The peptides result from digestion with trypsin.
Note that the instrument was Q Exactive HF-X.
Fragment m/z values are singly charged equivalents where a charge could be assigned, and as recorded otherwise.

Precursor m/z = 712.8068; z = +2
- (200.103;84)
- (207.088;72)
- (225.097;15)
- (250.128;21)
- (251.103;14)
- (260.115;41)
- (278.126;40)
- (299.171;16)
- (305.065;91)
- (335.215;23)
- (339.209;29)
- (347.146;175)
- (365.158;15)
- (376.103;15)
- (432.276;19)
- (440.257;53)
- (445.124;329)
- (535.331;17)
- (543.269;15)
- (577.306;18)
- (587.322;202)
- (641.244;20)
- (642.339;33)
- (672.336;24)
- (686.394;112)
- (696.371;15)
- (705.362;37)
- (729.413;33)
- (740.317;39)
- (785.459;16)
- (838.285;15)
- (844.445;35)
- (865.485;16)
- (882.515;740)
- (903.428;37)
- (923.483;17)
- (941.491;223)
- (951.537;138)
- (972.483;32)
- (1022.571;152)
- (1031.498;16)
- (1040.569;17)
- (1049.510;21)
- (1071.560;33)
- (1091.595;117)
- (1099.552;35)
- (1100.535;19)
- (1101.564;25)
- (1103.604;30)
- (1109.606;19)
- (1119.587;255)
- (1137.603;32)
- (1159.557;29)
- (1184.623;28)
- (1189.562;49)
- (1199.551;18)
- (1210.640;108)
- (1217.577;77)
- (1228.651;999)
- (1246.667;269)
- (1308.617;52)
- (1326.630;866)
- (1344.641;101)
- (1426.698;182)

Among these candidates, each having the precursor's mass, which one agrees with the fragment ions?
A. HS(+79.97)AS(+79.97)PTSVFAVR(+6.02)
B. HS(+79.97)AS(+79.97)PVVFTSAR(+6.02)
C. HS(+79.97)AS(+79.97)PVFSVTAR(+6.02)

Candidate B.

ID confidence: 99%
What each peak is:
339.209  y3
440.257  y4
587.322  y5
686.394  y6
785.459  y7
882.515  y8
1049.510  y9
305.065  b2
376.103  b3
838.285  b7
865.485  y8-NH3
951.537  y9-H3PO4
1031.498  y9-H2O
1022.571  y10-H3PO4
1189.562  y11-H3PO4
207.088  b2-H3PO4
278.126  b3-H3PO4
445.124  b4-H3PO4
641.244  b6-H3PO4
740.317  b7-H3PO4